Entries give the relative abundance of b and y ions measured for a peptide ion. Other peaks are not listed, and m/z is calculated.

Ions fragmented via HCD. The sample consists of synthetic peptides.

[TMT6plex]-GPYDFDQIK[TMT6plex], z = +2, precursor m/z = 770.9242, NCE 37
{662.335, 1.00} b4+, {924.430, 0.74} b6+, {376.276, 0.64} y1+, {617.418, 0.53} y3+, {287.192, 0.39} b1+,
{879.514, 0.34} y5+, {1052.489, 0.34} b7+, {489.360, 0.22} y2+, {732.445, 0.16} y4+, {547.308, 0.15} b3+,
{1165.573, 0.14} b8+, {994.541, 0.10} y6+, {1254.657, 0.10} y8+, {809.403, 0.09} b5+, {384.244, 0.04} b2+,
{1157.604, 0.04} y7+

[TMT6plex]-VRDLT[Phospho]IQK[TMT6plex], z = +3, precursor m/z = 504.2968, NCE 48
{376.276, 1.00} y1+, {300.687, 0.88} b3++, {504.334, 0.85} y2+, {243.174, 0.22} b2++, {329.239, 0.18} b1+,
{617.418, 0.18} y3+, {600.367, 0.12} b3+, {357.229, 0.06} b4++, {485.340, 0.05} b2+, {713.451, 0.03} b4+

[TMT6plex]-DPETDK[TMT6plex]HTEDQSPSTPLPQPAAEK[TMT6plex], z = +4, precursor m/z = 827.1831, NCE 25
{1169.084, 1.00} b17++, {744.445, 0.74} y5+, {485.282, 0.71} y7++, {372.726, 0.39} y5++, {779.725, 0.38} b17+++,
{969.557, 0.33} y7+, {1064.016, 0.26} b15++, {854.762, 0.23} b19+++, {1281.640, 0.21} b19++, {590.350, 0.14} y9++,
{709.680, 0.13} b15+++, {576.355, 0.11} y3+, {921.450, 0.11} b12++, {505.318, 0.06} y2+, {345.197, 0.05} b1+,
{647.393, 0.05} y4+, {742.031, 0.05} b16+++, {812.076, 0.05} b18+++, {376.276, 0.04} y1+, {813.904, 0.04} b10++,
{1013.492, 0.04} b14++, {1179.693, 0.04} y9+, {614.635, 0.03} b12+++, {721.369, 0.03} y18+++, {787.367, 0.03} b5+,
{872.504, 0.03} y6+, {641.346, 0.02} b7++, {675.997, 0.02} b14+++, {877.934, 0.02} b11++, {910.792, 0.02} b21+++,
{934.471, 0.02} b22+++, {1112.542, 0.02} b16++, {640.874, 0.01} y10++, {732.917, 0.01} y12++, {756.391, 0.01} b9++,
{1082.641, 0.01} y8+

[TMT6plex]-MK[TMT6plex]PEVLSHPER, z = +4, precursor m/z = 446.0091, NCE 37
{472.786, 1.00} b4++, {401.214, 0.79} y3+, {522.320, 0.60} b5++, {175.119, 0.36} y1+, {578.862, 0.32} b6++,
{359.738, 0.23} b2++, {622.378, 0.23} b7++, {625.305, 0.19} y5+, {538.273, 0.12} y4+, {304.162, 0.09} y2+,
{738.389, 0.07} y6+, {269.640, 0.06} y4++, {201.111, 0.05} y3++, {361.211, 0.03} b1+, {837.458, 0.03} y7+,
{313.156, 0.02} y5++, {718.469, 0.02} b2+, {944.564, 0.02} b4+, {1043.632, 0.02} b5+, {1063.553, 0.02} y9+,
{419.233, 0.01} y7++, {966.500, 0.01} y8+

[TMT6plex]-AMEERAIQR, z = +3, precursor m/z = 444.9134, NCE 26
{386.725, 1.00} y6++, {561.290, 0.49} b3+, {579.811, 0.23} b8++, {175.119, 0.13} y1+, {322.204, 0.11} y5++,
{487.299, 0.09} y4+, {515.781, 0.08} b7++, {423.721, 0.06} b5++, {432.248, 0.06} b2+, {690.333, 0.05} b4+,
{303.178, 0.04} y2+, {416.262, 0.03} y3+, {516.766, 0.03} y8++, {301.207, 0.02} b1+, {459.239, 0.02} b6++

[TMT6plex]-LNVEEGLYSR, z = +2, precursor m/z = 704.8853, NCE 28
{595.320, 1.00} y5+, {343.254, 0.98} b1+, {685.408, 0.76} b4+, {724.362, 0.76} y6+, {1066.516, 0.72} y9+,
{175.119, 0.70} y1+, {814.451, 0.70} b5+, {984.556, 0.62} b7+, {871.472, 0.50} b6+, {457.297, 0.45} b2+,
{853.405, 0.35} y7+, {556.366, 0.32} b3+, {952.473, 0.24} y8+, {1147.620, 0.23} b8+, {1234.652, 0.20} b9+,
{425.214, 0.13} y3+, {262.151, 0.12} y2+

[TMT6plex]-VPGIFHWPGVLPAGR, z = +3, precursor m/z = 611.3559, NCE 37
{766.457, 1.00} y8+, {743.465, 0.71} b5+, {596.397, 0.30} b4+, {329.239, 0.22} b1+, {440.766, 0.18} b6++,
{400.230, 0.13} y4+, {880.524, 0.11} b6+, {669.404, 0.10} y7+, {952.536, 0.10} y9+, {483.313, 0.06} b3+,
{513.314, 0.06} y5+, {383.732, 0.04} y8++, {533.805, 0.04} b7++, {612.383, 0.04} y6+, {175.119, 0.03} y1+,
{582.332, 0.02} b8++, {1089.595, 0.01} y10+